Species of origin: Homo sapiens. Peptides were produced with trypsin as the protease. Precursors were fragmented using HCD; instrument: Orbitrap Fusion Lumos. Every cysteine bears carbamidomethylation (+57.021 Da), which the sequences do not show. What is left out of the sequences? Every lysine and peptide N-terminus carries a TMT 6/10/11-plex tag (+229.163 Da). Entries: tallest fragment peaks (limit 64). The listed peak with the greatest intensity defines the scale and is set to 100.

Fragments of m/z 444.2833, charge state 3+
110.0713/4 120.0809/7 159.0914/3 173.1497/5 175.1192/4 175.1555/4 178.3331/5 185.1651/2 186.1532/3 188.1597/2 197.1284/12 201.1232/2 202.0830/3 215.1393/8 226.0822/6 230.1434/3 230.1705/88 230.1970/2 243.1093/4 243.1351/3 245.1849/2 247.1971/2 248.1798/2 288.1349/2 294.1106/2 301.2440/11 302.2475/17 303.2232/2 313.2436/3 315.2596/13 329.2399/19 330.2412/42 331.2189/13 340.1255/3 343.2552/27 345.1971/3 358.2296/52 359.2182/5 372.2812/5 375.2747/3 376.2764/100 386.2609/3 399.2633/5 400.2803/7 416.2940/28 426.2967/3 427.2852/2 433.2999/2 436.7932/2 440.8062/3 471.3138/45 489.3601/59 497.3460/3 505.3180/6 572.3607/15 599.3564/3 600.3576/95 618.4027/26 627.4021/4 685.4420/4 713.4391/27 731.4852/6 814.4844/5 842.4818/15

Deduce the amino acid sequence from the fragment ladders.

The precursor appears at m/z 444.2833 with charge 3+; its neutral mass is 1329.828 Da.

Reading from the C-terminal end, the y series starts at water plus a proton (19.018):
y1 376.2764: +357.2586 = K(+229.16)
y2 489.3601: +113.0837 = L/I
y3 618.4027: +129.0426 = E
y4 731.4852: +113.0825 = L/I
What is left from the last y ion to MH+: 599.35 = a gap, not read here

Start at 1.007 (a proton) and follow the b series from the N-terminus:
b1 358.2296: +357.2223 = Q with the terminal +229.16
b2 471.3138: +113.0842 = L/I
b3 600.3576: +129.0438 = E
b4 713.4391: +113.0815 = L/I
b5 842.4818: +129.0427 = E
Delta (MH+ - H2O - last b): 470.34 = possibly K(+229.16) + L/I (order not shown)

Calculated mass 1329.827 Da; matched peptide QLELEIK. The ladders do not distinguish L from I.

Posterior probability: 95%
Fragment assignments: 215.1393 [int LE-CO], 230.1705 [tag ion], 243.1351 [int LE], 245.1849 [y2²⁺], 358.2296 [b1], 376.2764 [y1], 471.3138 [b2], 489.3601 [y2], 572.3607 [a3], 600.3576 [b3], 618.4027 [y3], 685.4420 [a4], 713.4391 [b4], 731.4852 [y4], 814.4844 [a5], 842.4818 [b5]